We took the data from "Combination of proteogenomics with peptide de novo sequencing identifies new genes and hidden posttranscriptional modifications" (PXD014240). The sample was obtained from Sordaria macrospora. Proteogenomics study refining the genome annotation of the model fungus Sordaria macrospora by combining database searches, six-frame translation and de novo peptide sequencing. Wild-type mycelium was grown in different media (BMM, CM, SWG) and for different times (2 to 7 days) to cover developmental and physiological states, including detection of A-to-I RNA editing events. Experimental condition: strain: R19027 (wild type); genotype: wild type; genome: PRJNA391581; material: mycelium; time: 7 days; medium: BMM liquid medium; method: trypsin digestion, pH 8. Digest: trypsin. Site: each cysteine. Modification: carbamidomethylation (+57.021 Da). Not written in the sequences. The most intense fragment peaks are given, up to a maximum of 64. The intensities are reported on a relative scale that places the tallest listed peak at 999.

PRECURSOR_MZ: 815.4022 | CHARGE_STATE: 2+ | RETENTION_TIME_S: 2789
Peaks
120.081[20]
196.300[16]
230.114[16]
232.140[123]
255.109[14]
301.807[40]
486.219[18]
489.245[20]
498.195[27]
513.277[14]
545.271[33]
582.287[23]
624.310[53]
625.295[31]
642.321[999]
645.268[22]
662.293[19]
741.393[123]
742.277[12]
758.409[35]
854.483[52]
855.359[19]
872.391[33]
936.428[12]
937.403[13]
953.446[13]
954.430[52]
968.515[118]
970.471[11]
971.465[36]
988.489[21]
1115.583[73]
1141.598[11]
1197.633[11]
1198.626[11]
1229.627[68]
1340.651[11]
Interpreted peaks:
y2 +GR: 232.140
y5 +PTD: 545.271
y6 +P: 642.321
y7 +V: 741.393
y8 +L: 854.483
y9 +N: 968.515
y10 +F: 1115.583
y11 +N: 1229.627
b6: 662.293
b9 +NLV: 988.489
y6-H2O: 624.310
y6-NH3: 625.295
y12-NH3: 1340.651
b3-H2O: 255.109
b5-NH3: 498.195
b6-NH3: 645.268
b8-NH3: 872.391
b9-H2O: 970.471
b9-NH3: 971.465
internal TQ: 230.114
internal NFNL: 489.245
imm(F): 120.081
Best hit: GNTQNFNLVPPTDGR, probability 0.99
Chemical formula: C69H108N22O24
Mass error: -0.5 ppm
Matched intensity: 86%
Bonds covered: 8 of 14
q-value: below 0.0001
Protein match: Protein transport protein sec16 (SMACR_02664, A0A8S9A4I7)
Observed mass: 1628.790 Da
Residues whose order the peaks leave open: G1-Q4, P11-D13, G14-R15